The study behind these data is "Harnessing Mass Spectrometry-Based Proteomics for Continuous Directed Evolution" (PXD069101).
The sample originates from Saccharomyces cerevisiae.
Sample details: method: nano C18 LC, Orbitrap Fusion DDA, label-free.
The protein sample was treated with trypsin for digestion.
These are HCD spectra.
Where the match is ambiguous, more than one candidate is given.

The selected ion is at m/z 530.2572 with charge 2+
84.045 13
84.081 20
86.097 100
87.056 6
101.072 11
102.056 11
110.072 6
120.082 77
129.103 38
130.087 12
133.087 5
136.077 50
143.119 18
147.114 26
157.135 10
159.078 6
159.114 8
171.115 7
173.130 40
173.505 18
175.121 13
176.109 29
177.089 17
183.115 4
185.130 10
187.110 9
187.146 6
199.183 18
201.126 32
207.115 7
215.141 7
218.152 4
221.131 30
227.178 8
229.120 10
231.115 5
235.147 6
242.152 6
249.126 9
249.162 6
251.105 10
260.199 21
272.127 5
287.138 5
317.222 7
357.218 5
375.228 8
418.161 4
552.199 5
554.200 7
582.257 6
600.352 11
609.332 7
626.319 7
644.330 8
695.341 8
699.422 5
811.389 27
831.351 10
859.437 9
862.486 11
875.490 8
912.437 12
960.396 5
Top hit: FTSDAYDLK (99%)
Formula: C48H70N10O17 | Precursor error: +7.4 ppm | Backbone bonds with an ion: 6 of 8 | Organism: Saccharomyces cerevisiae | Neutral mass: 1058.500 Da | Order not fixed by the main ion series: S3-D4, A5-Y6
Peaks accounted for:
84.045 13 unknown
84.081 20 immonium K-NH3
86.097 100 immonium L/I
87.056 6 unknown
101.072 11 unknown
102.056 11 unknown
110.072 6 unknown
120.082 77 immonium F
129.103 38 y1-H2O
130.087 12 y1-NH3
133.087 5 unknown
136.077 50 immonium Y
143.119 18 unknown
147.114 26 y1
157.135 10 unknown
159.078 6 unknown
159.114 8 unknown
171.115 7 unknown
173.130 40 unknown
173.505 18 unknown
175.121 13 unknown
176.109 29 unknown
177.089 17 unknown
183.115 4 unknown
185.130 10 unknown
187.110 9 unknown
187.146 6 unknown
199.183 18 unknown
201.126 32 internal DL-CO
207.115 7 unknown
215.141 7 unknown
218.152 4 unknown
221.131 30 a2
227.178 8 unknown
229.120 10 internal DL
231.115 5 b2-H2O
235.147 6 unknown
242.152 6 unknown
249.126 9 b2
249.162 6 unknown
251.105 10 unknown
260.199 21 y2
272.127 5 unknown
287.138 5 unknown
317.222 7 unknown
357.218 5 y3-H2O
375.228 8 y3
418.161 4 unknown
552.199 5 unknown
554.200 7 unknown
582.257 6 unknown
600.352 11 unknown
609.332 7 y5
626.319 7 unknown
644.330 8 unknown
695.341 8 unknown
699.422 5 unknown
811.389 27 y7
831.351 10 unknown
859.437 9 unknown
862.486 11 unknown
875.490 8 unknown
912.437 12 y8
960.396 5 unknown